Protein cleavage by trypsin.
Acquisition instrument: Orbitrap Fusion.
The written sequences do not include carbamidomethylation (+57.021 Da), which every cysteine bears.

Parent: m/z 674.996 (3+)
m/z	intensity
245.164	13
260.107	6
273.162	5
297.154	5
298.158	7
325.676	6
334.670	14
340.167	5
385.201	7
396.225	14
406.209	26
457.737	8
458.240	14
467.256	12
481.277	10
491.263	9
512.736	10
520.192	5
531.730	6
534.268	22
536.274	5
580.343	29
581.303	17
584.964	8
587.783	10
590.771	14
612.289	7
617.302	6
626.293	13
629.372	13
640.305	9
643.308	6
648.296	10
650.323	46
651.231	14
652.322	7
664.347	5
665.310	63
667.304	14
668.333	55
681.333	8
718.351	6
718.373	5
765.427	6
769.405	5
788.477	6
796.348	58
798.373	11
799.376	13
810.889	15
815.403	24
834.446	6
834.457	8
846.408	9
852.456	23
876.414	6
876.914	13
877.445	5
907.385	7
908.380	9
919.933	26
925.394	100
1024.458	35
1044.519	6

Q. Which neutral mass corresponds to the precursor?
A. Evaluating 3 × (m/z − 1.00728) gives 2021.966 Da.

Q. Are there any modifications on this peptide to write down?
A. No, nothing to report.

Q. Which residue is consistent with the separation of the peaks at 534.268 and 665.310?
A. Spacing 131.042 -> methionine (M), residue mass 131.040.

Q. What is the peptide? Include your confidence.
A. ALPQAVANSFVEMMQMQK - 99%

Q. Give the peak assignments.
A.
260.107	internal MQ
297.154	internal PQA
396.225	internal PQAV
406.209	y3
481.277	b5
512.736	y8(2+)
520.192	internal EMMQ
534.268	y4
580.343	b6
581.303	internal PQAVAN
665.310	y5
765.427	b8
796.348	y6
798.373	y14-H2O(2+)
834.446	b9-H2O
852.456	b9
907.385	y7-H2O
919.933	y16(2+)
925.394	y7
1024.458	y8